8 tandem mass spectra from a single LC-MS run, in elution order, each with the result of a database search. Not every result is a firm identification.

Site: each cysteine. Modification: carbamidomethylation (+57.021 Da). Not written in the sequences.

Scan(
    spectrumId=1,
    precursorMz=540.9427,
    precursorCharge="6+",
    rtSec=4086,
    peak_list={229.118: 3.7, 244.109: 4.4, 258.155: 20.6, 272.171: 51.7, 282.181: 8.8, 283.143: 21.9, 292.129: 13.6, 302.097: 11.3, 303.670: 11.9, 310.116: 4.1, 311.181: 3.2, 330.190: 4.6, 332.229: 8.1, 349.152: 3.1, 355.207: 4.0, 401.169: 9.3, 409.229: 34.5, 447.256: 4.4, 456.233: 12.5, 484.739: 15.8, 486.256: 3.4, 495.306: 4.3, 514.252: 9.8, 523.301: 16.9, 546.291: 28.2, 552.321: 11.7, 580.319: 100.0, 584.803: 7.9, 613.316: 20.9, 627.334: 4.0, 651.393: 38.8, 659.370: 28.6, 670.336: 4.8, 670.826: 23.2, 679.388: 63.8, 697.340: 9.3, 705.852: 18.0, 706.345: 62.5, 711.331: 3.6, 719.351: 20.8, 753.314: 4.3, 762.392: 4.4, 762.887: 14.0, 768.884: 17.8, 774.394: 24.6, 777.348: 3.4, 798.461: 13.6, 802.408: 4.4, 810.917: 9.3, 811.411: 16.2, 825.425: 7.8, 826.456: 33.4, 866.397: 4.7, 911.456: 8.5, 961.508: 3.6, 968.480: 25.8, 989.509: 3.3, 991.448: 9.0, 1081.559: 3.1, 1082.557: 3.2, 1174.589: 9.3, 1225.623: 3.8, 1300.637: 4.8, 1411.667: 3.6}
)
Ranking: no confident match

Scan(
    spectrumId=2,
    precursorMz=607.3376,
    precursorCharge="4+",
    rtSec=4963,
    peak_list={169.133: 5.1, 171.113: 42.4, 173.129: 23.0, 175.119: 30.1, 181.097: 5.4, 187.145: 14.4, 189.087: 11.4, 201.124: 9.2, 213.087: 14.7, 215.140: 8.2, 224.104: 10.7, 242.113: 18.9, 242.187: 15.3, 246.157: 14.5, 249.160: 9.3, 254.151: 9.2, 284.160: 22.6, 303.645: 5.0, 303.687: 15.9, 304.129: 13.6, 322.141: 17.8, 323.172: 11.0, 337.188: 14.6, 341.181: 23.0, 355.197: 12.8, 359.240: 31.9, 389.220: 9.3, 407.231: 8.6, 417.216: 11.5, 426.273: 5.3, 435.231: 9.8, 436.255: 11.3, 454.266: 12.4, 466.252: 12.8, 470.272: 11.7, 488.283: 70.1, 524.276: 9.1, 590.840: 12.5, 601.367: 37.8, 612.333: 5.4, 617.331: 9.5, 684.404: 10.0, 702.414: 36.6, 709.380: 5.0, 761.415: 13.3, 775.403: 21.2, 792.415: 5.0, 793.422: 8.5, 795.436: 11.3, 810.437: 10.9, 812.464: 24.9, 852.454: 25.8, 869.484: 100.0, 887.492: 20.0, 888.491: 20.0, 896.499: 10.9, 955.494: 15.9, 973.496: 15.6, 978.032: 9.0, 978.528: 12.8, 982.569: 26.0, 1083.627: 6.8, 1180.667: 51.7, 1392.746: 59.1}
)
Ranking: unknown

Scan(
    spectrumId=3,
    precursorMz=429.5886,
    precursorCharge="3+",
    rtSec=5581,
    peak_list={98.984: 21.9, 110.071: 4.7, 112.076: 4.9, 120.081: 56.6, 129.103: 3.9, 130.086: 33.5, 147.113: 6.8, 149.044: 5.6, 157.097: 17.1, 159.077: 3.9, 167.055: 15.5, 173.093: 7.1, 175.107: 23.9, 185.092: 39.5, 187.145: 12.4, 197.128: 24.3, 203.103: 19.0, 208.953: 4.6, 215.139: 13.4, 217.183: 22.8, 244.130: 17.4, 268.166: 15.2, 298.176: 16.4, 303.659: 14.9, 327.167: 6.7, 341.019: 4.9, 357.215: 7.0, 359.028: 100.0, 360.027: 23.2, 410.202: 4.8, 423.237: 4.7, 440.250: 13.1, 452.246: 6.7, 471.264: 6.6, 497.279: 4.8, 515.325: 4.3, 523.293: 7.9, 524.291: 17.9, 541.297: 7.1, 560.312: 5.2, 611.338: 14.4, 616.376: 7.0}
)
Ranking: no confident match

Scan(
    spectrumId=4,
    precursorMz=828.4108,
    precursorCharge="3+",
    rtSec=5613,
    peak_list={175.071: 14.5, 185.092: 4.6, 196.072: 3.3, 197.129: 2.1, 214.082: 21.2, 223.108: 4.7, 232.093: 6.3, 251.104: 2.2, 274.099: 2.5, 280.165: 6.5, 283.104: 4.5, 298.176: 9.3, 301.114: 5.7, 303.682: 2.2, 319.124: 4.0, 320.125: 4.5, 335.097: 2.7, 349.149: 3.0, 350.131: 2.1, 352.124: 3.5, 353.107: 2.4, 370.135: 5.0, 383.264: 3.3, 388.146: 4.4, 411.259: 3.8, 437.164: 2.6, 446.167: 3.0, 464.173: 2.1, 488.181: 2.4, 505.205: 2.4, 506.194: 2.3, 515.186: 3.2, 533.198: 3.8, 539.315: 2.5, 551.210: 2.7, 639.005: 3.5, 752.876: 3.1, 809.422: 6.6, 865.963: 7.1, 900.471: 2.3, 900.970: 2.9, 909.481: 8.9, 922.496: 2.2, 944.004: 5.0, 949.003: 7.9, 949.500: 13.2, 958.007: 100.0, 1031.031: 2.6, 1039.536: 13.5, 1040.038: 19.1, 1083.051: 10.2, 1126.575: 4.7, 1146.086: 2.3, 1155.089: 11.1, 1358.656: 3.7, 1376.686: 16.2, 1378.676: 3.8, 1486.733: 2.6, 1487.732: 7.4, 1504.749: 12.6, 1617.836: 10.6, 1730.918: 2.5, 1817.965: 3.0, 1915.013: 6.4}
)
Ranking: no reliable match

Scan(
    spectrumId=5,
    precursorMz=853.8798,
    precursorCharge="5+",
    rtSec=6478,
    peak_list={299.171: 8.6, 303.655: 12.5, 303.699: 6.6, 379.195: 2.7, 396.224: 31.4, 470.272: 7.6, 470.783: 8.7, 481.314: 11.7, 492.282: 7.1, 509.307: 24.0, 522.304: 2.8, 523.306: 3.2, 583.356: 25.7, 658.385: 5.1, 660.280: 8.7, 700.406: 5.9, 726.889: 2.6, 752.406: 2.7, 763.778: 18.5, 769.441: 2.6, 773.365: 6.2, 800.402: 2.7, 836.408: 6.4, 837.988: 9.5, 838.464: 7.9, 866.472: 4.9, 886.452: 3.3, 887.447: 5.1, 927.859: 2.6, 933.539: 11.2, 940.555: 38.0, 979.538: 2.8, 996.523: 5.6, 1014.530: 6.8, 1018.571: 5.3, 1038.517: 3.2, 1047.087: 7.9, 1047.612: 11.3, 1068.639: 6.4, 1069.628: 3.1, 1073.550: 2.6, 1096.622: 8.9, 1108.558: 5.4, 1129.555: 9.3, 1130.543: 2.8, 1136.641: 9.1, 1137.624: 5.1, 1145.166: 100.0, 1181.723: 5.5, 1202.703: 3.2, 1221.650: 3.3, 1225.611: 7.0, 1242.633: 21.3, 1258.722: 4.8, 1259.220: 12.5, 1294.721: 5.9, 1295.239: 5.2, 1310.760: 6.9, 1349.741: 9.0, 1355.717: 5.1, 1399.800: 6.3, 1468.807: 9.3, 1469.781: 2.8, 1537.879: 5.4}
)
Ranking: no reliable match

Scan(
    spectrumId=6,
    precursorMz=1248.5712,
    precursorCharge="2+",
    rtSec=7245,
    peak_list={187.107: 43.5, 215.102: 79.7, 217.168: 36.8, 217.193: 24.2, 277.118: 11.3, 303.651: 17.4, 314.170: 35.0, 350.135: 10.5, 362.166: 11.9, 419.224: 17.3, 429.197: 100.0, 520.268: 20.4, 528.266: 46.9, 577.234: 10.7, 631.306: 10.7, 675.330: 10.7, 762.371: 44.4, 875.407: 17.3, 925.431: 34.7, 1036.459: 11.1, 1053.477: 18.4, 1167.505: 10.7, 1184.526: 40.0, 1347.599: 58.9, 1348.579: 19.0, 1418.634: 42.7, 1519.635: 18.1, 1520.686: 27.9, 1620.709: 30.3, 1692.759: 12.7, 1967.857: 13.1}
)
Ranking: unknown

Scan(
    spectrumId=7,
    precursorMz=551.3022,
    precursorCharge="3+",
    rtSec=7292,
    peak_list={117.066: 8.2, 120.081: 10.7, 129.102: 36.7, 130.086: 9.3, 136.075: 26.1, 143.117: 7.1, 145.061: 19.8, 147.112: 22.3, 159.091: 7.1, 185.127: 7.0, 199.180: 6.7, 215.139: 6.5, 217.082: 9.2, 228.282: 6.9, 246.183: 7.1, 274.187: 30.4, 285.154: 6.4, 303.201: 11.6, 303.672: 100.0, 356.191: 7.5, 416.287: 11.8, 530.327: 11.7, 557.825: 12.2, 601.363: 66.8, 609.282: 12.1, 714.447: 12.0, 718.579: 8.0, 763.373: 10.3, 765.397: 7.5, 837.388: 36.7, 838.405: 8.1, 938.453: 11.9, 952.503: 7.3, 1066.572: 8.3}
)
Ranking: unidentified

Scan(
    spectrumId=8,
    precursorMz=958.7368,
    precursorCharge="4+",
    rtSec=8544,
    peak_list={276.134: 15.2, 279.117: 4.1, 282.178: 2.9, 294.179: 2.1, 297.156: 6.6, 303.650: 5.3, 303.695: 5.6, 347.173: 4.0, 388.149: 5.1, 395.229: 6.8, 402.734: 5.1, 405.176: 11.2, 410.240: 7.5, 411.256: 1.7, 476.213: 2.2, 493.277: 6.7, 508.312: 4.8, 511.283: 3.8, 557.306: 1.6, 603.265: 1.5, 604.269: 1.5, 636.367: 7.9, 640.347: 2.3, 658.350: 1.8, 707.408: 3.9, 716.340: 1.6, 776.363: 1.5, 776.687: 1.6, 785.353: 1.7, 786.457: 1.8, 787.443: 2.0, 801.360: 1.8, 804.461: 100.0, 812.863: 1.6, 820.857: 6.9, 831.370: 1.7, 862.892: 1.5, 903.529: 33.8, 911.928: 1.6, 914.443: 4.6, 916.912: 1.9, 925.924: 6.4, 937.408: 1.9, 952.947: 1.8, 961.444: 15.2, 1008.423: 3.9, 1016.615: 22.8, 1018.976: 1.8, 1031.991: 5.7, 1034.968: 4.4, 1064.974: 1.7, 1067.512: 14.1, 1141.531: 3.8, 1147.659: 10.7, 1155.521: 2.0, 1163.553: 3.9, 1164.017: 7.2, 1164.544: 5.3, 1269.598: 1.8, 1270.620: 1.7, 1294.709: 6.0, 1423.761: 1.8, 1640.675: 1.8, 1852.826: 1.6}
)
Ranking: unknown

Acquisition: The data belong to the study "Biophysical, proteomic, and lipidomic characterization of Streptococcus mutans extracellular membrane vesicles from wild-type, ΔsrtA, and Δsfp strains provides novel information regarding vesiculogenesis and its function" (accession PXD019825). Sample organism: Streptococcus mutans serotype C. Conditions of this sample: material: cytoplasmic membrane; medium: Terleckyj defined medium; genotype: wild type. Protease: trypsin. Instrument of acquisition: Q Exactive HF.